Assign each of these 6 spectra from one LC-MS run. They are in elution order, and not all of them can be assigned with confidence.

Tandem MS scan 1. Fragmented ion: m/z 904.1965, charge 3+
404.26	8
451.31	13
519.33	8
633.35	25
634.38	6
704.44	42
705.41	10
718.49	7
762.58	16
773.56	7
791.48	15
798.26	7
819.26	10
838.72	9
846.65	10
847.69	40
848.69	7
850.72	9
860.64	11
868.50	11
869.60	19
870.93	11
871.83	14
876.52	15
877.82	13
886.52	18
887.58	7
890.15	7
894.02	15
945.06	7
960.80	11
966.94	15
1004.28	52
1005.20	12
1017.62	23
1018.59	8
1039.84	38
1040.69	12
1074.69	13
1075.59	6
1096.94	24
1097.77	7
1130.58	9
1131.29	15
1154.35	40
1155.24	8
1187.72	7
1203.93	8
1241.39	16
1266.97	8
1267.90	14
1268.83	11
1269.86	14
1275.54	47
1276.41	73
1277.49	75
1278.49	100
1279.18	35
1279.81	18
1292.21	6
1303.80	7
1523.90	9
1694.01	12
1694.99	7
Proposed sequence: (+304.21)-VN(+0.98)NASLIGLGYTQTLRPGVK(+304.21)
Conf.: leaning
Lower-ranked matches: (+304.21)-VNN(+0.98)ASLIGLGYTQTLRPGVK(+304.21) [doubtful]
The fragments leave the site open.
Interpreted peaks (top candidate): b(1)+ = 404.26 | y(1)+ = 451.31 | b(2)+ = 519.33 | b(3)+ = 633.35 | b(3)+ isotope = 634.38 | y(4)+ or b(4)+ = 704.44 | y(11)++ = 762.58 | b(5)-H2O+ = 773.56 | b(5)+ = 791.48 | y(12)++ or b(13)++ = 819.26 | y(13)-H2O++ = 838.72 | y(13)++ = 847.69 | y(5)+ or b(14)-H2O++ = 860.64 | b(14)++ = 869.60 | a(6)+ = 876.52 | b(6)-H2O+ = 886.52 | y(15)++ = 960.80 | y(16)++ or b(16)++ = 1004.28 | b(7)+ = 1017.62 | b(7)+ isotope = 1018.59 | y(17)++ = 1039.84 | y(7)+ = 1074.69 | y(7)+ isotope = 1075.59 | y(18)++ = 1096.94 | b(19)++ = 1130.58 | y(19)++ = 1154.35 | b(9)+ = 1187.72 | y(9)+ = 1303.80 | y(11)+ = 1523.90 | y(13)+ = 1694.01 | y(13)+ isotope = 1694.99

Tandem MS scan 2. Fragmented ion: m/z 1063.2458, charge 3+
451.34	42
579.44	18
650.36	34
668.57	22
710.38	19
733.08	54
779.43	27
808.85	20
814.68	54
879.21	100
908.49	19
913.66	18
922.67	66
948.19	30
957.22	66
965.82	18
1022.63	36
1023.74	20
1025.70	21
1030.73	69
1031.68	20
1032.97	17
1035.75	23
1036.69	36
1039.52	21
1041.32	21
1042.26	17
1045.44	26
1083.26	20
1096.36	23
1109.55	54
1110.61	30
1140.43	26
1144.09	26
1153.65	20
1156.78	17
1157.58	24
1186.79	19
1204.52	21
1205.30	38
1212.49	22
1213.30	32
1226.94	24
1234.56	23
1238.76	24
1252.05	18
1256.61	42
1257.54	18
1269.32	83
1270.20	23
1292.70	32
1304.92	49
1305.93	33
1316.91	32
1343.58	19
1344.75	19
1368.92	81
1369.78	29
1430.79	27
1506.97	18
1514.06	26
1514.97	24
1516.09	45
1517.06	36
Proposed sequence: (+304.21)-K(+304.21)IVSWLEYESSFSNEEAQK(+304.21) selected as M+1
Conf.: confident
Interpreted peaks: y(1)+ = 451.34 | y(2)+ = 579.44 | y(3)+ = 650.36 | b(6)++ = 668.57 | b(7)++ = 733.08 | y(4)+ = 779.43 | b(8)++ = 814.68 | b(9)++ = 879.21 | y(5)+ = 908.49 | b(10)-H2O++ = 913.66 | b(10)++ = 922.67 | b(11)-H2O++ = 957.22 | y(6)+ = 1022.63 | y(6)+ isotope = 1023.74 | b(12)-H2O++ = 1030.73 | b(4)+ = 1036.69 | b(12)++ = 1039.52 | b(13)++ = 1083.26 | y(7)+ = 1109.55 | y(7)+ isotope = 1110.61 | b(14)++ = 1140.43 | b(15)++ = 1204.52 | y(8)+ = 1256.61 | y(8)+ isotope = 1257.54 | b(16)++ = 1269.32 | b(17)++ = 1304.92 | y(9)+ = 1343.58 | y(9)+ isotope = 1344.75 | b(18)++ = 1368.92 | y(10)+ = 1430.79

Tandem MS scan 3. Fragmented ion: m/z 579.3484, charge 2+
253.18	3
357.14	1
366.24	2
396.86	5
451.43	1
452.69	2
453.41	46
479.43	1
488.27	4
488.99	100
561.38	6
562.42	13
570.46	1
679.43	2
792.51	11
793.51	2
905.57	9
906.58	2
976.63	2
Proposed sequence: (+304.21)-NLFILAY
Conf.: fairly confident
Interpreted peaks: y(2)+ = 253.18 | y(3)+ = 366.24 | b(3)+ = 679.43 | b(4)+ = 792.51 | b(4)+ isotope = 793.51 | b(5)+ = 905.57 | b(5)+ isotope = 906.58 | b(6)+ = 976.63

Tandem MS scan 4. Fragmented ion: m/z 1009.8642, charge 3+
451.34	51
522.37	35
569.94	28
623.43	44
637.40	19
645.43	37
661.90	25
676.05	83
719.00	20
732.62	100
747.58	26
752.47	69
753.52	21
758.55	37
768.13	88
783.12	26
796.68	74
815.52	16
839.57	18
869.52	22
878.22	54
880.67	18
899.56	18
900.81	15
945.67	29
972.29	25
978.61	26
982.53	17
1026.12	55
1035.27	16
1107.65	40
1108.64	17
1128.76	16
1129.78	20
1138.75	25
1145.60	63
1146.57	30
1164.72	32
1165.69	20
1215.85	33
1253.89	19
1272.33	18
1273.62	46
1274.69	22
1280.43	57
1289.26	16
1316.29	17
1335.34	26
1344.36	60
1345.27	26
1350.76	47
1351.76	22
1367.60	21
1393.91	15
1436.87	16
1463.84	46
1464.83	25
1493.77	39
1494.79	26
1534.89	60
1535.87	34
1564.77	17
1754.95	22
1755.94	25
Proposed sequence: (+304.21)-GALVLGYEGWLAGYQMN(+0.98)FETAK(+304.21)
Conf.: fairly confident
Interpreted peaks: y(1)+ = 451.34 | y(2)+ = 522.37 | y(3)+ = 623.43 | y(8)++ = 637.40 | b(4)+ = 645.43 | b(10)++ = 676.05 | y(9)++ = 719.00 | b(11)++ = 732.62 | y(10)++ = 747.58 | y(4)+ = 752.47 | y(4)+ isotope = 753.52 | b(5)+ = 758.55 | b(12)++ = 768.13 | y(11)++ = 783.12 | b(13)++ = 796.68 | b(6)+ = 815.52 | y(12)++ = 839.57 | b(14)++ = 878.22 | y(5)+ = 899.56 | b(7)+ = 978.61 | b(8)+ = 1107.65 | b(8)+ isotope = 1108.64 | b(18)-H2O++ = 1129.78 | b(18)++ = 1138.75 | y(7)+ = 1145.60 | y(7)+ isotope = 1146.57 | b(9)+ = 1164.72 | b(9)+ isotope = 1165.69 | b(20)++ = 1253.89 | y(8)+ = 1273.62 | y(8)+ isotope = 1274.69 | b(21)-H2O++ = 1280.43 | b(21)++ or y(20)-H2O++ = 1289.26 | b(10)+ = 1350.76 | b(10)+ isotope = 1351.76 | y(9)+ = 1436.87 | b(11)+ = 1463.84 | b(11)+ isotope = 1464.83 | y(10)+ = 1493.77 | y(10)+ isotope = 1494.79 | b(12)+ = 1534.89 | b(12)+ isotope = 1535.87 | y(11)+ = 1564.77 | b(14)+ = 1754.95 | b(14)+ isotope = 1755.94

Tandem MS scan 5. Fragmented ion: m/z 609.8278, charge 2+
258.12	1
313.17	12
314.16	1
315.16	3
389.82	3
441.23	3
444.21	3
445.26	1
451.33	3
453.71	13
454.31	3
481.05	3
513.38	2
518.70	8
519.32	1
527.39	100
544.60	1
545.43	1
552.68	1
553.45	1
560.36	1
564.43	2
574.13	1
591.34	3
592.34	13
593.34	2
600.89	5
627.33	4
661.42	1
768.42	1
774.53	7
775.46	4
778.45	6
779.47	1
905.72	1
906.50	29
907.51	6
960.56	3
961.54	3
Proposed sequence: (+304.21)-SSIWQFF
Conf.: fairly confident
Interpreted peaks: y(2)+ = 313.17 | y(3)+ = 441.23 | a(2)+ = 451.33 | b(3)+ = 592.34 | b(3)+ isotope = 593.34 | precursor-H2O++ = 600.89 | y(4)+ = 627.33 | b(4)+ = 778.45 | b(4)+ isotope = 779.47 | b(5)+ = 906.50 | b(5)+ isotope = 907.51

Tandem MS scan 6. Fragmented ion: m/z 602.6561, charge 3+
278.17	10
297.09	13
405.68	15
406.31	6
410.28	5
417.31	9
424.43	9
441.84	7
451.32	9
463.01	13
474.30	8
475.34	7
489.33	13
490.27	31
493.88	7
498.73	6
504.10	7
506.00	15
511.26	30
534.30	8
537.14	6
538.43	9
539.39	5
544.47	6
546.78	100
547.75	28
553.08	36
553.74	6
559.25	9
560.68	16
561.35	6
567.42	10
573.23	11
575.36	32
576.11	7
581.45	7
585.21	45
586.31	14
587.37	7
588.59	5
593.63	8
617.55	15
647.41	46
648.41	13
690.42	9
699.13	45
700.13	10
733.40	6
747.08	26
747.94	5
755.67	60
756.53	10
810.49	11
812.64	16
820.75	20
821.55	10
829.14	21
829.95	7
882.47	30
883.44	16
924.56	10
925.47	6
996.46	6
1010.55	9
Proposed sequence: (+304.21)-SAAIYNPVIYIM(+15.99)M
Conf.: leaning
Lower-ranked matches: (+304.21)-SAAIYNPVIYIMM(+15.99) [doubtful]
The fragments leave the site open.
Interpreted peaks (top candidate): y(2)+ = 297.09 | y(3)+ = 410.28 | b(6)++ = 463.01 | b(7)++ = 511.26 | b(3)+ = 534.30 | b(8)++ = 560.68 | y(4)+ = 573.23 | b(9)++ = 617.55 | b(4)+ = 647.41 | b(4)+ isotope = 648.41 | b(10)++ = 699.13 | b(11)++ = 755.67 | b(5)+ = 810.49 | b(12)++ = 829.14 | y(7)+ = 882.47 | y(7)+ isotope = 883.44 | b(6)+ = 924.56 | b(6)+ isotope = 925.47 | y(8)+ = 996.46

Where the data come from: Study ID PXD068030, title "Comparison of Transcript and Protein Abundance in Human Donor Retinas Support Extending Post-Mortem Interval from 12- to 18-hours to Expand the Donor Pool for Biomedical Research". Source organism: Homo sapiens. The study tested whether extending the post-mortem interval from 12 to 18 hours changes transcript and protein abundance in human donor retinas. Paired eyes from 7 donors were used: the right eye retina was preserved at 12 hours and the left eye at 18 hours. Proteins were measured by TMTpro 16-plex quantitative proteomics, with all samples in one multiplex split into high-pH fractions. Sample conditions: material: retina (macular punch inferior to fovea); mixed in multiplex: post-mortem interval 12 h and 18 h, 7 donors; fraction: high pH fraction 32% acetonitrile. Proteins were proteolysed with trypsin. Acquisition: CID on Orbitrap Eclipse. The fragment scans are low resolution (about ±0.5 m/z).